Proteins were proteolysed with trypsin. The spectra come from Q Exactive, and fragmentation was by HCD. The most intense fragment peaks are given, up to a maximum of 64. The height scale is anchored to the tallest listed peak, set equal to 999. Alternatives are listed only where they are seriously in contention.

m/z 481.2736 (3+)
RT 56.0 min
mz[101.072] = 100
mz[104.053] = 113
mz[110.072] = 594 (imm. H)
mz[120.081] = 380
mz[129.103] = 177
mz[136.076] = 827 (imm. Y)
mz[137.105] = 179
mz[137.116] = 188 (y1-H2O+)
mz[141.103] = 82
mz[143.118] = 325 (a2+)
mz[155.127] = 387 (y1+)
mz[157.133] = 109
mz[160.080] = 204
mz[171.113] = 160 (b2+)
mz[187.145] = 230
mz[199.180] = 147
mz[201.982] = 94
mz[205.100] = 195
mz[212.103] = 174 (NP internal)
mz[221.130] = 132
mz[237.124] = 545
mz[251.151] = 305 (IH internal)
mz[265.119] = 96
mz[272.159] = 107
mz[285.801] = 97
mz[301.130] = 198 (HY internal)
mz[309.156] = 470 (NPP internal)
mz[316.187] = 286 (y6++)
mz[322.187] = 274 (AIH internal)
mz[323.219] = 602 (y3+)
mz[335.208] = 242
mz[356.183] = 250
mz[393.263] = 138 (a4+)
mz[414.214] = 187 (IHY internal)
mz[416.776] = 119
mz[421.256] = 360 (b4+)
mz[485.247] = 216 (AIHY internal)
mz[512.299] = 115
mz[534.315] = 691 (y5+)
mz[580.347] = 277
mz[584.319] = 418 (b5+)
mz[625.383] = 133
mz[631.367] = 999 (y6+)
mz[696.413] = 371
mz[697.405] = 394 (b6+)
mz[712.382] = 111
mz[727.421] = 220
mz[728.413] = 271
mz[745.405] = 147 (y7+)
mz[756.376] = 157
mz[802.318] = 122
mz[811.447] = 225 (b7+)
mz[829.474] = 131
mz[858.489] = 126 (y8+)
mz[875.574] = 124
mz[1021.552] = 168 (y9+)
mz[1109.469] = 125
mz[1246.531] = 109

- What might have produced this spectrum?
  VAIHYINPPNPAK(+8)
Conf.: very strong

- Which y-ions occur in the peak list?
  y1, y3, y5, y6, y7, y8 and y9.